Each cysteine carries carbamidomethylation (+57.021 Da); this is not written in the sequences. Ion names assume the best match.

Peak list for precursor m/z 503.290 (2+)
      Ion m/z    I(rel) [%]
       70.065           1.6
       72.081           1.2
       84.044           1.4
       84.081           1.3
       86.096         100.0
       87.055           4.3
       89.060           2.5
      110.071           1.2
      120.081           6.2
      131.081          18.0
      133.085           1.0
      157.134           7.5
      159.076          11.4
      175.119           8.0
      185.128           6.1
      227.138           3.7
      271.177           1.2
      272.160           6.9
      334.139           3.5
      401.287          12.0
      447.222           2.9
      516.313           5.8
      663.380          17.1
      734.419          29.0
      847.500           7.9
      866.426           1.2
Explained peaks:
86.10: imm(L/I)
120.08: imm(F)
131.08: a2
157.13: internal-AI-CO
159.08: b2
175.12: y1
185.13: internal-AI
271.18: y2-NH3
272.16: b3
334.14: internal-AFD
401.29: y3
447.22: internal-IAFD
516.31: y4
663.38: y5
734.42: y6
847.50: y7
Assignment: SAIAFDLLR
Certainty: 0.99
Formula: C46H76N12O13
Theoretical neutral mass: 1004.5655 Da
Share of listed intensity explained: 93%
Backbone bonds with an ion: 6 of 8
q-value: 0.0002
Protein's organism: Helicobacter pylori
Order not shown by the fragments: S1-A2

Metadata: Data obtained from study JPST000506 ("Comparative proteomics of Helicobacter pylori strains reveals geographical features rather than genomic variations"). Conditions of this sample: organism: Helicobacter pylori. Protein cleavage by trypsin.